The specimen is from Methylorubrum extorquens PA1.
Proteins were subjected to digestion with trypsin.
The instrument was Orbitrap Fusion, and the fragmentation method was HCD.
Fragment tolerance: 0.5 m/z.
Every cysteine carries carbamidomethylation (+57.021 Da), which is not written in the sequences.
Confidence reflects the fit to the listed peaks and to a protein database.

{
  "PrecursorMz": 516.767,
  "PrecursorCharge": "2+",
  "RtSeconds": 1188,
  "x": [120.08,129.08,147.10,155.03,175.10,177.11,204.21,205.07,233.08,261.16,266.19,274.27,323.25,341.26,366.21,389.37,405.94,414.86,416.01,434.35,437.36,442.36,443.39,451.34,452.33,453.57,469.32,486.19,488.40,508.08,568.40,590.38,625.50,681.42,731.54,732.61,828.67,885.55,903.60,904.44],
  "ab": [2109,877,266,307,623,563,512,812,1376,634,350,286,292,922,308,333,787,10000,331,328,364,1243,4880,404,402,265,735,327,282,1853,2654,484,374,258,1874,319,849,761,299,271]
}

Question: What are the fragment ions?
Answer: 147.10 y1 +K | 204.21 y2 +G | 341.26 y3 +H | 469.32 y4 +Q | 568.40 y5 +V | 731.54 y6 +Y | 828.67 y7 +P | 414.86 y7++ | 885.55 y8 +G | 443.39 y8++ | 205.07 b2 +FG | 129.08 y1-H2O | 323.25 y3-H2O | 451.34 y4-H2O | 177.11 a2 | 274.27 a3 | 437.36 a4 | 508.08 prec-H2O++ | 732.61 y6 isotope

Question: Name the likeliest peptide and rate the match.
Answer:
1) FGPYVQHGK [confident, 99%]

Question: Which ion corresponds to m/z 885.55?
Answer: You are looking at y8 at m/z 885.55, which corresponds to the last 8 residues (GPYVQHGK), charge 1+.

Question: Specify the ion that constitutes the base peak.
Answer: The peak at m/z 414.86 comes from y7++, that is, the last 7 residues (PYVQHGK), charge 2+.